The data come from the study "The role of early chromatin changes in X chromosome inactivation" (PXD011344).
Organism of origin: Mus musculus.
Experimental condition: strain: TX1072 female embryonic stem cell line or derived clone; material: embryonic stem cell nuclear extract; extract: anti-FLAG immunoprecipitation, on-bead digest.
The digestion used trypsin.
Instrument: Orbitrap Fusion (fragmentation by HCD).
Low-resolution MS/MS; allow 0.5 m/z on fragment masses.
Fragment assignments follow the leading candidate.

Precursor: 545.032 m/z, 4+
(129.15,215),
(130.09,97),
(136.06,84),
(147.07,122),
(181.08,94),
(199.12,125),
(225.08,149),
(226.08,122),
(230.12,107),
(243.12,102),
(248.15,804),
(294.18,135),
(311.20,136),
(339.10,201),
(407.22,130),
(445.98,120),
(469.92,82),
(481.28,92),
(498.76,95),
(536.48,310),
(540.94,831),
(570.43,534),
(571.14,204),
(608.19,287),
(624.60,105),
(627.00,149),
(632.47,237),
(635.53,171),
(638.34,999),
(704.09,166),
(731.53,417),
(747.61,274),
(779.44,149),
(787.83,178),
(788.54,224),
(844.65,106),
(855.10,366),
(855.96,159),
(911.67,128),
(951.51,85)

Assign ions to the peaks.
* 147.07 = y1
* 248.15 = y2
* 632.47 = y5
* 779.44 = y6
* 635.53 = y10²⁺
* 704.09 = y11²⁺
* 469.92 = y11³⁺
* 747.61 = y12²⁺
* 498.76 = y12³⁺
* 855.10 = y14²⁺
* 570.43 = y14³⁺
* 911.67 = y15²⁺
* 608.19 = y15³⁺
* 243.12 = b2
* 129.15 = y1-H2O
* 230.12 = y2-H2O
* 225.08 = b2-H2O
* 339.10 = b3-NH3
* 481.28 = b9-H2O²⁺
* 136.06 = imm(Y)

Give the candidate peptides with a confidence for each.
QNLLSQSHAYQQFLRDTK, firm

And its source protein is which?
Spectrin beta chain, non-erythrocytic 1 (Sptbn1, Q62261), residues 1162 to 1179.